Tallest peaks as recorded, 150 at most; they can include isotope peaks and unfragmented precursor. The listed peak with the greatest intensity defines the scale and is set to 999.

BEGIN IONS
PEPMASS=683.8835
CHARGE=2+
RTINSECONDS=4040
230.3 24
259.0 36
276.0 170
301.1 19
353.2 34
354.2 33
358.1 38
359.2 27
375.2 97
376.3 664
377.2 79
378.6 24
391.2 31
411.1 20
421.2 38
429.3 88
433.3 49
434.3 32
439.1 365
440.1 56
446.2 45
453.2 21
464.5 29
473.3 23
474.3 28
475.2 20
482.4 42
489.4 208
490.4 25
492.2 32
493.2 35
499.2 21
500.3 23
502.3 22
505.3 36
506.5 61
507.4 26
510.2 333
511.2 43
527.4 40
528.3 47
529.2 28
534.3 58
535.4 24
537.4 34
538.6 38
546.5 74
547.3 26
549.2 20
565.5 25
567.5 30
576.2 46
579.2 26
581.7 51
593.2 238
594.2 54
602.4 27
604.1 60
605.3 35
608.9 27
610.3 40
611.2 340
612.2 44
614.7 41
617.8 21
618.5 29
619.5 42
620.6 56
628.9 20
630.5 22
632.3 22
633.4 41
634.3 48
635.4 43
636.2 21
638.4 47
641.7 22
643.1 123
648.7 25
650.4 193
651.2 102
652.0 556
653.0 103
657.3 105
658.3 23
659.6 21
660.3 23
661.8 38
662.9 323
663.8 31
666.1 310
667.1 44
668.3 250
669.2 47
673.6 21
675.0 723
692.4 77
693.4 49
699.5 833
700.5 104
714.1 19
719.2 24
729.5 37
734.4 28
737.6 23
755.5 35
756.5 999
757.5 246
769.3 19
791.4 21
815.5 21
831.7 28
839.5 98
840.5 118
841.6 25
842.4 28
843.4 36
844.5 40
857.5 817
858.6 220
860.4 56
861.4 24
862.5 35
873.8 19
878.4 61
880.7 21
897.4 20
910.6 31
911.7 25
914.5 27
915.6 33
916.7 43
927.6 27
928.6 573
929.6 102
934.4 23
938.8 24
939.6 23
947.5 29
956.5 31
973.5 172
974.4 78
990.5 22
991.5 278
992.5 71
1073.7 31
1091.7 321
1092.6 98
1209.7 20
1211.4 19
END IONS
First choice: M(ox)QYATGPLLK(tmt)
Probability correct: 99%
Theoretical neutral mass: 1365.7529 Da
Share of listed intensity explained: 65%
Bonds covered: 8 of 9
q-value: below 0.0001
From protein: Thioredoxin reductase-like selenoprotein T (SELENOT, P62341)
Taxon: Homo sapiens
Precursor neutral mass: 1365.752 Da
Ion assignments: 376.3 (y1), 489.4 (y2), 602.4 (y3), 699.5 (y4), 756.5 (y5), 857.5 (y6), 429.3 (y6^2), 928.6 (y7), 1091.7 (y8), 276.0 (b2), 439.1 (b3), 510.2 (b4), 611.2 (b5), 668.3 (b6), 878.4 (b8), 991.5 (b9), 839.5 (y6-H2O), 840.5 (y6-NH3), 910.6 (y7-H2O), 259.0 (b2-NH3), 421.2 (b3-H2O), 492.2 (b4-H2O), 493.2 (b4-NH3), 593.2 (b5-H2O), 650.4 (b6-H2O), 860.4 (b8-H2O), 973.5 (b9-H2O), 411.1 (a3), 675.0 (precursor-H2O^2), 377.2 (y1+i), 440.1 (b3+i), 490.4 (y2+i), 511.2 (b4+i), 612.2 (b5+i), 669.2 (b6+i), 700.5 (y4+i), 757.5 (y5+i), 841.6 (y6-NH3+i), 858.6 (y6+i), 929.6 (y7+i), 992.5 (b9+i), 1092.6 (y8+i)

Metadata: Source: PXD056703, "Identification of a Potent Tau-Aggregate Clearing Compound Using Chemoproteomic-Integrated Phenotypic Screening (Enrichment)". The sample was taken from Homo sapiens. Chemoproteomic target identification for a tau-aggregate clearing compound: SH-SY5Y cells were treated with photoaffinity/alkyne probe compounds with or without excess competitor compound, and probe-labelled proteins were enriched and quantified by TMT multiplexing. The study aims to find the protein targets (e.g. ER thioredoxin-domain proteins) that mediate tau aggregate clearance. The digest was prepared with trypsin. MS instrument: Orbitrap Fusion Lumos | fragmentation: CID. MS2 resolution: low (0.5 m/z tolerance).